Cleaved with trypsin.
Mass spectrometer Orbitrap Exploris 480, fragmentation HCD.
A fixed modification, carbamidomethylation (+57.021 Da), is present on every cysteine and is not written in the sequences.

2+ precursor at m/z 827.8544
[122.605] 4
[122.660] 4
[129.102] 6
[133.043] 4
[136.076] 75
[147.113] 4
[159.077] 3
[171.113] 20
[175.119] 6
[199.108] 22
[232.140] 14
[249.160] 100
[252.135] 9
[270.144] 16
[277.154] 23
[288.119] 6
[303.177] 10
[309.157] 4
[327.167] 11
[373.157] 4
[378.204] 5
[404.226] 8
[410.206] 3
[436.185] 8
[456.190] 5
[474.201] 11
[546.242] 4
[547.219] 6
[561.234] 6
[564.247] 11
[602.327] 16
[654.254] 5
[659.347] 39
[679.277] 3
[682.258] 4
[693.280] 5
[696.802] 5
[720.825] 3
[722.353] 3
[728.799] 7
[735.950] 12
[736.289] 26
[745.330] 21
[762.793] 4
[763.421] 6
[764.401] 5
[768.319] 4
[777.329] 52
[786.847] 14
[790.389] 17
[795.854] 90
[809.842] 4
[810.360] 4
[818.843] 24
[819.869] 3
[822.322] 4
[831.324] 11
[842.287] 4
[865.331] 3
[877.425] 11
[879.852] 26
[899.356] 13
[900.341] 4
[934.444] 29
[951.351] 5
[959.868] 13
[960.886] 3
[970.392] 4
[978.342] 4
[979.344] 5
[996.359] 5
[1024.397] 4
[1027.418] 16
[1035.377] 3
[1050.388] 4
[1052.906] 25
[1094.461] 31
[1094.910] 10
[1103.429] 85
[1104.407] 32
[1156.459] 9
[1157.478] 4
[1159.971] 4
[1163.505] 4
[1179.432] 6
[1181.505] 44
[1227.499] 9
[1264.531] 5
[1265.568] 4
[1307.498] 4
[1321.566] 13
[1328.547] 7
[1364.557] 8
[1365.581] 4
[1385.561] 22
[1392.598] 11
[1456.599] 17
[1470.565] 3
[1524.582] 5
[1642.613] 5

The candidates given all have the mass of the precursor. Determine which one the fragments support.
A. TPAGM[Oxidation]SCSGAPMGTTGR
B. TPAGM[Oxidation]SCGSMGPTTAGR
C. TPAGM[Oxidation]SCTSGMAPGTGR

B, peptide TPAGM[Oxidation]SCGSMGPTTAGR. Count of matched b and y ions: 18 for A, 23 for B and 17 for C.

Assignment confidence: 0.99
Annotation: y1 +R 175.119, y2 +G 232.140, y3 +A 303.177, y4 +T 404.226, y6 +PT 602.327, y7 +G 659.347, y8 +M 790.389, y9 +S 877.425, y10 +G 934.444, y11 +C 1094.461, y12 +S 1181.505, y13 +M[Oxidation] 1328.547, y14 +G 1385.561, y14^2 693.280, y15 +A 1456.599, y15^2 728.799, y16^2 +P 777.329, b2 +TP 199.108, b3 +A 270.144, b4 +G 327.167, b5 +M[Oxidation] 474.201, b6 +S 561.234, b10 996.359, y12-H2O 1163.505, y14-CH4SO 1321.566, y15-CH4SO 1392.598, y15-CH4SO^2 696.802, y16-CH4SO^2 745.330, y16-H2O^2 768.319, b3-H2O 252.135, b4-H2O 309.157, b5-CH4SO 410.206, b5-H2O 456.190, b10-H2O 978.342, b11-H2O 1035.377, a2 171.113, precursor-CH4SO^2 795.854, precursor-H2O^2 818.843, int PAGM[Oxidation] 373.157, C(cam) immonium 133.043, b10-H2O+i 979.344
Probably co-isolated: YITGECPHCHAEGAYGDQCEK (3+, m/z 828.00): y1 147.113, b2 277.154, b3 378.204, y3 436.185, y4 564.247, y5 679.277, y6 736.289, y7 899.356, y8 970.392, y9 1027.418, y10 1156.459, y11 1227.499, y12 1364.557, y13 1524.582